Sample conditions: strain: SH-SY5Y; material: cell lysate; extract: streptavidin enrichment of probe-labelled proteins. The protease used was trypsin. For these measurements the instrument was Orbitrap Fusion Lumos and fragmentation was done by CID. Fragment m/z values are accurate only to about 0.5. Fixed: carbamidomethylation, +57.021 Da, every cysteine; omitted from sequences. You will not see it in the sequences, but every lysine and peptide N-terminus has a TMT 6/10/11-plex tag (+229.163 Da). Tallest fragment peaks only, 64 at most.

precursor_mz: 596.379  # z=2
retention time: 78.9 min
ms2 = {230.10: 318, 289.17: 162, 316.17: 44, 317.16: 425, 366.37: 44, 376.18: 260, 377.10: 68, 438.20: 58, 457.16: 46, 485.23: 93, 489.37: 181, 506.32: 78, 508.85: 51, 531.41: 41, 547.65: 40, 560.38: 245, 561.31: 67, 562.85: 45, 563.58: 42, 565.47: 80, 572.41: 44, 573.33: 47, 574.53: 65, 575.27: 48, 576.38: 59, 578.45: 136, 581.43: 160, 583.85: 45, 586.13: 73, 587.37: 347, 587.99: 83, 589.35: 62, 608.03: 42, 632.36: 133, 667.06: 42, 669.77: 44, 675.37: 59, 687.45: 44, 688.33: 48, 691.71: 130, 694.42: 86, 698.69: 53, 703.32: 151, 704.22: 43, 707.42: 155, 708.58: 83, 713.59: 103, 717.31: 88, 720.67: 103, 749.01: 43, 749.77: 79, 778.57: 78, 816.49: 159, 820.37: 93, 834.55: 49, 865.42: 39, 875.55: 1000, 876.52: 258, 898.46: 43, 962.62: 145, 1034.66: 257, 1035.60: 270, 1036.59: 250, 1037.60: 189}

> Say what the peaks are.
875.55 y6 | 317.16 b1 | 587.37 precursor-H2O²⁺ | 376.18 y1 | 876.52 y6+i | 560.38 y3 | 489.37 y2 | 289.17 a1 | 816.49 b6 | 707.42 y4 | 703.32 b5 | 632.36 b4 | 485.23 b3 | 708.58 y4+i | 778.57 y5 | 377.10 y1+i | 561.31 y3+i | 675.37 a5 | 704.22 b5+i

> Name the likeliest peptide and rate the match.
SPAFALK
Est. probability: 99%
Other candidates: n/a

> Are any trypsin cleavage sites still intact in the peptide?
None present.